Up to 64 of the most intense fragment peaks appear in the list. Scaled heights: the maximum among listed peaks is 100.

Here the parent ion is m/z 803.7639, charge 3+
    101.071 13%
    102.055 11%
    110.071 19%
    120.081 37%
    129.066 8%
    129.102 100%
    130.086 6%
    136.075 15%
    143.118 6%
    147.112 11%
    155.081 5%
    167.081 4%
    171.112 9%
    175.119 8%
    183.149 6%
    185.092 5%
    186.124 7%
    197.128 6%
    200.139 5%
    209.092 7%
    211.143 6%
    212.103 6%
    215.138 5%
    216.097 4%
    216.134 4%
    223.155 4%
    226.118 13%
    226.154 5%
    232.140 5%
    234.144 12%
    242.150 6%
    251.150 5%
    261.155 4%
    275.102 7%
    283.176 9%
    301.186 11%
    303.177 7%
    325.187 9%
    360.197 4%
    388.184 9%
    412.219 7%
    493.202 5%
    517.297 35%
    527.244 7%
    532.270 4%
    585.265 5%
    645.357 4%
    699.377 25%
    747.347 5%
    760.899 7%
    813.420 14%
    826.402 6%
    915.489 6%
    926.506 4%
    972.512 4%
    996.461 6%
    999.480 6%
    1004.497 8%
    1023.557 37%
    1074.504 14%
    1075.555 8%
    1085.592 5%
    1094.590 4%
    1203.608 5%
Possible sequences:
#1 VAPEEHPVLLTEAPLNPK[+114.0317]ANR [fairly high]
Formula: C107H173N29O34
Calculated mass: 2408.2700 Da
Precursor mass error: -0.0 ppm
Share of listed intensity explained: 25%
Fragment ions: imm E (102.06), imm H (110.07), a2+ (143.12), b2+ (171.11), y1+ (175.12), internal PLN (325.19), y3+ (360.20), internal PEEH (493.20), y5+ (699.38), y6+ (813.42), y7+ (926.51), b9+ (972.51), y8+ (1023.56), b10+ (1085.59), y9+ (1094.59)

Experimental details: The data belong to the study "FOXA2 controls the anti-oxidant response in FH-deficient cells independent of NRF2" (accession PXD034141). The sample derives from Mus musculus. The sample: strain: Fh1fl/fl cell line; material: cells; genotype: wild type (Fh1 floxed); time: 48 hours culture; extract: RIME immunoprecipitation, on-bead tryptic digest. enzyme=trypsin. MS/MS on Q Exactive HF, fragmentation by HCD.